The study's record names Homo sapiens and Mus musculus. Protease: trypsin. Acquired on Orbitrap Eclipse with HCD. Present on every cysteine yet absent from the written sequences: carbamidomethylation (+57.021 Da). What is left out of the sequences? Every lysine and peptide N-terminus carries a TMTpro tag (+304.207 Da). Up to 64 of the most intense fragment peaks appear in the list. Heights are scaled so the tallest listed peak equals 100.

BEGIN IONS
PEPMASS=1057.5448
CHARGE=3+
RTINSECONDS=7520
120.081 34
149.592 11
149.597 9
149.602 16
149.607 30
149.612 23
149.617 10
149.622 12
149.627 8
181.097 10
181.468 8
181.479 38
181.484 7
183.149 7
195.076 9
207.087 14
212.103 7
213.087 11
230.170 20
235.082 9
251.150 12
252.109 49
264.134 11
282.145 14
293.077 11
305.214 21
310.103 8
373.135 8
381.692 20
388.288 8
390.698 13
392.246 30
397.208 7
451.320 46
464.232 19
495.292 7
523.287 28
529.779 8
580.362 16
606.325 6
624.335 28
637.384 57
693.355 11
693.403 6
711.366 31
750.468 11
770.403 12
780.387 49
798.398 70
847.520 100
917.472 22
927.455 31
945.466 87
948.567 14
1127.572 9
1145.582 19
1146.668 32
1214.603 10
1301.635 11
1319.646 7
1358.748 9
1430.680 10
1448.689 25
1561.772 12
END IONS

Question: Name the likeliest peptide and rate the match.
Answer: SMTSSFLSSSEIHNPDPTTPLGEK
Estimated confidence: almost certain
Other possibilities: nothing close

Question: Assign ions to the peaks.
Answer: 451.320 is y1 | 580.362 is y2 | 637.384 is y3 | 750.468 is y4 | 847.520 is y5 | 948.567 is y6 | 1146.668 is y8 | 1358.748 is y10 | 392.246 is b1 | 523.287 is b2 | 624.335 is b3 | 711.366 is b4 | 798.398 is b5 | 945.466 is b6 | 1145.582 is b8 | 1319.646 is b10 | 1448.689 is b11 | 1561.772 is b12 | 606.325 is b3-18 | 693.355 is b4-18 | 780.387 is b5-18 | 927.455 is b6-18 | 1127.572 is b8-18 | 1214.603 is b9-18 | 1301.635 is b10-18 | 1430.680 is b11-18 | 495.292 is a2 | 770.403 is a5 | 917.472 is a6 | 212.103 is internal NP | 213.087 is internal PD | 251.150 is internal IH | 252.109 is internal HN | 397.208 is internal PTTP | 120.081 is Imm-F | 305.214 is whole tag